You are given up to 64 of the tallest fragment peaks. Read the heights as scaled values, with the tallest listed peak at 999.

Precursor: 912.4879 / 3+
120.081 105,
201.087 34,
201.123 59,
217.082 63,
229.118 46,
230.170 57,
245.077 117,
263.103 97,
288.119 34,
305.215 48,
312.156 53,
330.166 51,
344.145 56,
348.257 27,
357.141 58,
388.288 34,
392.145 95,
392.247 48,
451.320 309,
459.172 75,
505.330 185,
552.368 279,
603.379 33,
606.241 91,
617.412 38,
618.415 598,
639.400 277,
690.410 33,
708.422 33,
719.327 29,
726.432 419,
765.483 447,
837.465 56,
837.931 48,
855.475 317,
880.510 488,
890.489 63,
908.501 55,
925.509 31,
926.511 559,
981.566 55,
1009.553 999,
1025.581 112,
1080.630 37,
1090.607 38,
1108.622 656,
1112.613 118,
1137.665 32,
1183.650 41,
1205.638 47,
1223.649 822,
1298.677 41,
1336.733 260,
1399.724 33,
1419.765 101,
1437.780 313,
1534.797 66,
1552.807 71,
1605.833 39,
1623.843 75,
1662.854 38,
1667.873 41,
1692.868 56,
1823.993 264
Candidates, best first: {"[TMTpro]-SIIFDEVDLTDASVAESSTK[TMTpro]": "confident"}
Chemical formula: C107[13C]14H197N23[15N]4O43 | Theoretical neutral mass: 2734.4410 Da | Error: +0.3 ppm | Matched intensity: 90% | Cleavages seen: 19 of 19 | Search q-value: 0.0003 | Taxon: Rattus norvegicus | Measured neutral mass: 2734.442 Da
Interpreted peaks: 120.08 -> F immonium, 201.09 -> internal AE, 201.12 -> internal EV-CO, 217.08 -> internal TD, 229.12 -> internal EV, 245.08 -> internal DE, 263.10 -> internal FD, 288.12 -> internal TDA, 305.22 -> tag ion, 312.16 -> internal DLT-H2O, 330.17 -> internal DLT, 344.15 -> internal DEV, 392.15 -> internal FDE, 392.25 -> b1, 451.32 -> y1, 459.17 -> internal DEVD, 505.33 -> b2, 552.37 -> y2, 618.42 -> b3, 639.40 -> y3, 708.42 -> y4-H2O, 726.43 -> y4, 765.48 -> b4, 837.47 -> y5-H2O, 855.48 -> y5, 880.51 -> b5, 908.50 -> y6-H2O, 926.51 -> y6, 1009.55 -> b6, 1025.58 -> y7, 1080.63 -> a7, 1090.61 -> b7-H2O, 1108.62 -> b7, 1112.61 -> y8, 1183.65 -> y9, 1205.64 -> b8-H2O, 1223.65 -> b8, 1298.68 -> y10, 1336.73 -> b9, 1399.72 -> y11, 1419.77 -> b10-H2O, 1437.78 -> b10, 1534.80 -> b11-H2O, 1552.81 -> b11, 1605.83 -> b12-H2O, 1623.84 -> b12, 1692.87 -> b13-H2O

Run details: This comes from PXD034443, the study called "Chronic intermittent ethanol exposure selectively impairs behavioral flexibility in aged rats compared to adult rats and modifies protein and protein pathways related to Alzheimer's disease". Organism: Rattus norvegicus. Recorded for this sample: material: hippocampus; time: young adult (8 weeks old at start); tmt mix: ethanol gavage and water gavage rats; fraction: 20. The proteins had been digested by trypsin. Tandem mass spectra were obtained on Q Exactive HF.